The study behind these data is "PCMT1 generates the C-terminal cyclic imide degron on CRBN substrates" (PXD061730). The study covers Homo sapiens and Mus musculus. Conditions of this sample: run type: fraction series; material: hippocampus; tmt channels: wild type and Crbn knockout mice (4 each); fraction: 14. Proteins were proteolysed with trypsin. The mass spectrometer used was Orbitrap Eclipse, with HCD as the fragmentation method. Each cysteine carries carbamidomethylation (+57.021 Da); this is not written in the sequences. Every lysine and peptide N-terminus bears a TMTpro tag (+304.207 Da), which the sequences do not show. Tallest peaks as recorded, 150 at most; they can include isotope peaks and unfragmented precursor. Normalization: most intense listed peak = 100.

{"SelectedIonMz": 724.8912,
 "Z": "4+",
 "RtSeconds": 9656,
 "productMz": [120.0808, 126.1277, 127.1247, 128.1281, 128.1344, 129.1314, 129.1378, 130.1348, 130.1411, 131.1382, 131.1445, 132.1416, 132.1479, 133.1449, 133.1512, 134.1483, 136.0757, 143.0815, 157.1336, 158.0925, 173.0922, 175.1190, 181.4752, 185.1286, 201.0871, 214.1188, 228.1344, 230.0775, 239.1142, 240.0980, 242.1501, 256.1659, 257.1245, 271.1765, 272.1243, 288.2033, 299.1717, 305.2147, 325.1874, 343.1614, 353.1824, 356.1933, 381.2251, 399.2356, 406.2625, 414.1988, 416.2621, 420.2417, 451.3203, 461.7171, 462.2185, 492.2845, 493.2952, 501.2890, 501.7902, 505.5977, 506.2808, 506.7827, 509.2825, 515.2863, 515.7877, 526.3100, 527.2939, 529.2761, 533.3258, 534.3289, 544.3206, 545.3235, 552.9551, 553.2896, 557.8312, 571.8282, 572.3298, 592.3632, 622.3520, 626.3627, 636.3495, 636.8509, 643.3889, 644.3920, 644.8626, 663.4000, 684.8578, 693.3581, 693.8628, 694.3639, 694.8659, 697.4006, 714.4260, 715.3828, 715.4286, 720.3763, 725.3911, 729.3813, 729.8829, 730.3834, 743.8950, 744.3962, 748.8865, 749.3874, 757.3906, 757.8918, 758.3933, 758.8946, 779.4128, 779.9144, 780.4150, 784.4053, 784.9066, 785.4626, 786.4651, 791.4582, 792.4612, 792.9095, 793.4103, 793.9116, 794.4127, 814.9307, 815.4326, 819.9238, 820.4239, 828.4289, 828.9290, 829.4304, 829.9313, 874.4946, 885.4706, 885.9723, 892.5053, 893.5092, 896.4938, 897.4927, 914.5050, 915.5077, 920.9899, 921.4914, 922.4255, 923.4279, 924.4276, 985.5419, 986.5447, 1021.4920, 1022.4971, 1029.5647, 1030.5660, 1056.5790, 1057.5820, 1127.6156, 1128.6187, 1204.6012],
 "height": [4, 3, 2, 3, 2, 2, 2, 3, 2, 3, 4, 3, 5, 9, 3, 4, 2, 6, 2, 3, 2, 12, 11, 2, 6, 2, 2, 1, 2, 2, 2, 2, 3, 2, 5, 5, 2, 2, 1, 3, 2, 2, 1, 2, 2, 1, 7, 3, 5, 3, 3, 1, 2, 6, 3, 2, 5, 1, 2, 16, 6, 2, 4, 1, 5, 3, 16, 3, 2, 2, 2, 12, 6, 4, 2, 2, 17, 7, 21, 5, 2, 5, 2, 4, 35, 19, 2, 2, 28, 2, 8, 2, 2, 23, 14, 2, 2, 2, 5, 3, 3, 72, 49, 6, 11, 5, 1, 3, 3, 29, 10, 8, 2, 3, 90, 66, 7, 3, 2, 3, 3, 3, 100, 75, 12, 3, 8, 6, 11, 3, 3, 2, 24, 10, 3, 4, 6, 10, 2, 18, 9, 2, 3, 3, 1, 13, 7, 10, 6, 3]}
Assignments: 175.1190 [y1] | 288.2033 [y2] | 416.2621 [y3] | 544.3206 [y4] | 643.3889 [y5] | 714.4260 [y6] | 785.4626 [y7] | 914.5050 [y8] | 985.5419 [y9] | 1056.5790 [y10] | 1127.6156 [y11] | 406.2625 [b1] | 493.2952 [b2] | 592.3632 [b3] | 663.4000 [b4] | 791.4582 [b5] | 892.5053 [b6] | 1029.5647 [b7] | 515.2863 [b7^2+] | 571.8282 [b8^2+] | 636.3495 [b9^2+] | 693.8628 [b10^2+] | 729.3813 [b11^2+] | 757.8918 [b12^2+] | 793.4103 [b13^2+] | 828.9290 [b14^2+] | 885.4706 [b15^2+] | 920.9899 [b16^2+] | 158.0925 [y1-NH3] | 271.1765 [y2-NH3] | 399.2356 [y3-NH3] | 526.3100 [y4-H2O] | 527.2939 [y4-NH3] | 626.3627 [y5-NH3] | 697.4006 [y6-NH3] | 896.4938 [y8-H2O] | 874.4946 [b6-H2O] | 506.2808 [b7-H2O^2+] | 684.8578 [b10-H2O^2+] | 748.8865 [b12-H2O^2+] | 784.4053 [b13-H2O^2+] | 819.9238 [b14-H2O^2+] | 143.0815 [internal-AA] | 157.1336 [internal-AI-CO] | 173.0922 [internal-AE-CO] | 185.1286 [internal-AI] | 201.0871 [internal-AE] | 214.1188 [internal-AAA] | 228.1344 [internal-VQ] | 239.1142 [internal-TH] | 242.1501 [internal-QL] | 256.1659 [internal-AAI] | 257.1245 [internal-QQ] | 272.1243 [internal-AAE] | 299.1717 [internal-VAQ] | 343.1614 [internal-AAAE] | 356.1933 [internal-VQQ] | 305.2147 [cleaved tag] | 126.1277 [reporter] | 127.1247 [reporter] | 128.1281 [reporter] | 128.1344 [reporter] | 129.1314 [reporter] | 129.1378 [reporter] | 130.1348 [reporter] | 130.1411 [reporter] | 131.1382 [reporter] | 131.1445 [reporter] | 132.1416 [reporter] | 132.1479 [reporter] | 133.1449 [reporter] | 133.1512 [reporter] | 134.1483 [reporter] | 506.7827 [b7-H2O^2+ 13C] | 515.7877 [b7^2+ 13C] | 545.3235 [y4 13C] | 572.3298 [b8^2+ 13C] | 636.8509 [b9^2+ 13C] | 644.3920 [y5 13C] | 694.3639 [b10^2+ 13C] | 694.8659 [b10^2+ 13C2] | 715.4286 [y6 13C] | 729.8829 [b11^2+ 13C] | 730.3834 [b11^2+ 13C2] | 749.3874 [b12-H2O^2+ 13C] | 758.3933 [b12^2+ 13C] | 758.8946 [b12^2+ 13C2] | 784.9066 [b13-H2O^2+ 13C] | 786.4651 [y7 13C] | 792.4612 [b5 13C] | 793.9116 [b13^2+ 13C] | 794.4127 [b13^2+ 13C2] | 820.4239 [b14-H2O^2+ 13C] | 829.4304 [b14^2+ 13C] | 829.9313 [b14^2+ 13C2] | 885.9723 [b15^2+ 13C] | 893.5092 [b6 13C] | 897.4927 [y8-H2O 13C] | 915.5077 [y8 13C] | 921.4914 [b16^2+ 13C] | 986.5447 [y9 13C] | 1030.5660 [b7 13C] | 1057.5820 [y10 13C] | 1128.6187 [y11 13C]
Suggested sequence: TSVAQTHLEDAGAAIAAAEAAVQQLR - 0.99
Modified residues: only the fixed ones
Mass error: -0.6 ppm
Cleavages seen: 25 of 25
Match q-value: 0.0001
Observed mass: 2895.536 Da
Stretches of unproven order: none